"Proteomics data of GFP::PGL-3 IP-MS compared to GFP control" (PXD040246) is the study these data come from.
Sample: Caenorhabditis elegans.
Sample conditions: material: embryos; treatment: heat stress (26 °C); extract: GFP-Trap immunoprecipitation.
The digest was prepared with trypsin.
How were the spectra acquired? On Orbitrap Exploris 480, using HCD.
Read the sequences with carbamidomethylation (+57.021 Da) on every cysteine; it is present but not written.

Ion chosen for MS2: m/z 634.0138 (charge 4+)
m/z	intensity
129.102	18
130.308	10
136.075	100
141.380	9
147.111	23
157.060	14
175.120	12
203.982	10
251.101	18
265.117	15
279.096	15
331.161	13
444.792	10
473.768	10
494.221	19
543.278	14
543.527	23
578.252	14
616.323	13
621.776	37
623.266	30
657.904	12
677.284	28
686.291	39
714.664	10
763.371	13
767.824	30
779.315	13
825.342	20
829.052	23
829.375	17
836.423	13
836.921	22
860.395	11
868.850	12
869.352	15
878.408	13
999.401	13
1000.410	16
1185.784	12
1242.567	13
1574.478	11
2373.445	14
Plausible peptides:
1) KSDYESSSDYESNYDEKETEK (confidence 99%)
Modifications: none
Intensity explained: 67%
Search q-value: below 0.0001
Marked peaks: y1 +K (147.111); y6 (763.371); y7 +D (878.408); y9^2 +NY (578.252); y10 +S (1242.567); y10^2 (621.776); y11^2 +E (686.291); y12^2 +Y (767.824); y13^2 +D (825.342); y14^2 +S (868.850); b3 +KSD (331.161); b4 +Y (494.221); b5 +E (623.266); b9 (999.401); y1-H2O (129.102); y5-H2O (616.323); y7-H2O (860.395); y11-H2O^2 (677.284); b7-H2O (779.315); int DY-CO (251.101); int DY (279.096); imm(Y) (136.075); y14^2 isotope (869.352); b9 isotope (1000.410)